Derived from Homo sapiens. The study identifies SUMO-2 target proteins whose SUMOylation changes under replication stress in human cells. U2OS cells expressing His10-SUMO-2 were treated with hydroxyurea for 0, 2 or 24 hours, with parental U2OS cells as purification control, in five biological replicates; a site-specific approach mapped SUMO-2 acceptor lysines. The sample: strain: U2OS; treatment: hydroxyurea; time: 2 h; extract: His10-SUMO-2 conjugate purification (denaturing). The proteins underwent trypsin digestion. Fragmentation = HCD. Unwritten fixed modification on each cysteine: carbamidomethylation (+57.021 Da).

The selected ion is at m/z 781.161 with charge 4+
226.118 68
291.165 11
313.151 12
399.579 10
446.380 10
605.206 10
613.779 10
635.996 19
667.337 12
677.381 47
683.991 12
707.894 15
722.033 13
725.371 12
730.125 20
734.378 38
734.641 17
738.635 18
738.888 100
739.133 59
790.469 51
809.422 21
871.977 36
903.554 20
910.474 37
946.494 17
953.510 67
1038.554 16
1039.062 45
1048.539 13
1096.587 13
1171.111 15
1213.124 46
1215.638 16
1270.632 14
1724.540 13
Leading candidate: GLPQSTISFDGIYANMRMVHILTSVVGSK 0.90
Elemental formula: C138H225N37O41S2
Calculated monoisotopic mass: 3120.6100 Da
Intensity explained: 36%
Bond coverage: 9 of 28
Species: Homo sapiens
Annotation:
m/z 291.165: y3
m/z 313.151: int PQS
m/z 635.996: y17(3+)
m/z 677.381: y7
m/z 738.635: y27(4+)
m/z 790.469: y8
m/z 871.977: y16(2+)
m/z 903.554: y9
m/z 953.510: y17(2+)
m/z 1038.554: y19(2+)
m/z 1213.124: y22(2+)